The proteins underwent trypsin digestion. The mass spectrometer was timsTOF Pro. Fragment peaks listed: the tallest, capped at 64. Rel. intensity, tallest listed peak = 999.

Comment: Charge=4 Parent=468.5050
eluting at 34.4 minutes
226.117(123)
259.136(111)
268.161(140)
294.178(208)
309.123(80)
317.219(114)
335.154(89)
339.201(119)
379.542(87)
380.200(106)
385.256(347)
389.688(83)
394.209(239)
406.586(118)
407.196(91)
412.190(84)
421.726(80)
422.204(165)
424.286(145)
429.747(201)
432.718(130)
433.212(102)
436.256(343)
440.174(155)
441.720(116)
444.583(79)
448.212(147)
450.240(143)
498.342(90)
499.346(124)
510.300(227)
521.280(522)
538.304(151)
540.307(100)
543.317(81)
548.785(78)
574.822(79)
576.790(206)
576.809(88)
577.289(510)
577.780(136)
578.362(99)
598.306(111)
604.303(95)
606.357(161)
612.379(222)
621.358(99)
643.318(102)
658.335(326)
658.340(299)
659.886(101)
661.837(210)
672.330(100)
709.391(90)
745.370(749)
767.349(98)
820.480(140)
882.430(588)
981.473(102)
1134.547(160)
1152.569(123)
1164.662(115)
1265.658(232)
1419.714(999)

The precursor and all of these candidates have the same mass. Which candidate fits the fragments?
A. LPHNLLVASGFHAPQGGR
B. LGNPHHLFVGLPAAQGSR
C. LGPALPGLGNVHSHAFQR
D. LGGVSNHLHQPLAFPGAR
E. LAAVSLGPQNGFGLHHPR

Option C: LGPALPGLGNVHSHAFQR. Matched ions (b and y): 0 for A, 0 for B, 14 for C, 0 for D and 1 for E.

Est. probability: 99%
Ion assignments:
  1419.71 y13+
  745.37 y6+
  882.43 y7+
  521.28 y4+
  436.26 internal PALPG
  658.34 y5+
  1265.66 y11+
  661.84 y12++
  576.79 y10++
  606.36 b7+
  1134.55 y10-H2O+
  450.24 y3+
  268.16 b3+
  432.72 y7-H2O++
  226.12 internal GPA
  1152.57 y10+
  339.20 b4+
  441.72 y7++
  433.21 y3-NH3+
  578.36 a7+